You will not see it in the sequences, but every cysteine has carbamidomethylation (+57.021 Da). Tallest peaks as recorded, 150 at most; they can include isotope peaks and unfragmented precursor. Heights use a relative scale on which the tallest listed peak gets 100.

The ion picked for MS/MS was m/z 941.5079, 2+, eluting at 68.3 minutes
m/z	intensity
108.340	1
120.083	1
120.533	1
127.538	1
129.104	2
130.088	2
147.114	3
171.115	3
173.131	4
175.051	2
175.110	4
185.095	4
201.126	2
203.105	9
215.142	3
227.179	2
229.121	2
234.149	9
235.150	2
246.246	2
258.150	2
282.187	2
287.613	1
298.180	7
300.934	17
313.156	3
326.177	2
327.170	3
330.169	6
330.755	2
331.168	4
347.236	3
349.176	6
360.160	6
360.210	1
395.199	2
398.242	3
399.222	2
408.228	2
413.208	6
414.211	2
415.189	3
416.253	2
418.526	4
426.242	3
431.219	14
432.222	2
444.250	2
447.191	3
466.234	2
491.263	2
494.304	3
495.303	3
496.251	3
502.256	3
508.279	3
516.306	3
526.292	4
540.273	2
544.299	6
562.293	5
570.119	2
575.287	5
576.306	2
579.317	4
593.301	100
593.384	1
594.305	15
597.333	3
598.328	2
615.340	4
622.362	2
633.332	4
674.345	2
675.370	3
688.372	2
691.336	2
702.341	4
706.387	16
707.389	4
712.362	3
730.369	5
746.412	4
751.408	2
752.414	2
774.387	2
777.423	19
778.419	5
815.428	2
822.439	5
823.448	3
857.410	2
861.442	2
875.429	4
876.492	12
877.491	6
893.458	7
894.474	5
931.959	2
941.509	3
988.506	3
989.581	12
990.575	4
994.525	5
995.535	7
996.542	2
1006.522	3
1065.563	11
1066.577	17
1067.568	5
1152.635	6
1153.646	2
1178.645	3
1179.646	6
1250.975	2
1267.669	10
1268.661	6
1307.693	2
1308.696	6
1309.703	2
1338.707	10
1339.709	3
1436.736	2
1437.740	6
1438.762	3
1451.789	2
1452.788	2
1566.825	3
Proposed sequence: TTLDLADYLVAIPFDSK
Match confidence: 99%
Backbone bonds with an ion: 15 of 16
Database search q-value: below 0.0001
Precursor neutral mass: 1881.001 Da
Identified fragments:
ion	m/z
F immonium	120.08
y1-H2O	129.10
y1-NH3	130.09
y1	147.11
int(VA)	171.12
a2	175.11
b2-H2O	185.10
int(LD-CO)	201.13
b2	203.11
int(TL)	215.14
int(LD)	229.12
y2	234.15
y2 13C	235.15
int(AIP)	282.19
b3-H2O	298.18
int(TLD)	330.17
y3-H2O	331.17
y3	349.18
int(PFD)	360.16
b4-H2O	413.21
b4-H2O 13C	414.21
int(DLAD)	415.19
b4	431.22
b4 13C	432.22
int(PFDS)	447.19
y4	496.25
a5	516.31
b5-H2O	526.29
b5	544.30
y5-H2O	575.29
y5	593.30
y5 13C	594.31
b6-H2O	597.33
b6	615.34
y6-H2O	688.37
y6	706.39
y6 13C	707.39
b7-H2O	712.36
b7	730.37
y7	777.42
y7 13C	778.42
b8-H2O	875.43
y8	876.49
y8 13C	877.49
p(2+)	941.51
b9-H2O	988.51
y9	989.58
y9 13C	990.58
b9	1006.52
y10	1152.64
y10 13C	1153.65
y11	1267.67
y12	1338.71
y12 13C	1339.71
y13	1451.79
y13 13C	1452.79
y14	1566.83

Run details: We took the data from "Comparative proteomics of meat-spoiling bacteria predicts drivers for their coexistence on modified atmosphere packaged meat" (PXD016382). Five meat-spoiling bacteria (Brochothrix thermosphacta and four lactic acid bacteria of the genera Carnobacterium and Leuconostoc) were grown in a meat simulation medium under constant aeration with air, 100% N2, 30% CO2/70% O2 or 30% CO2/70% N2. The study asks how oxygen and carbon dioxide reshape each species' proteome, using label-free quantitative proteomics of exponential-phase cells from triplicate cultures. Conditions of this sample: material: bacterial cells; medium: meat simulation medium; time: exponential growth phase. Proteins were digested with trypsin. These are HCD spectra acquired on Q Exactive HF-X.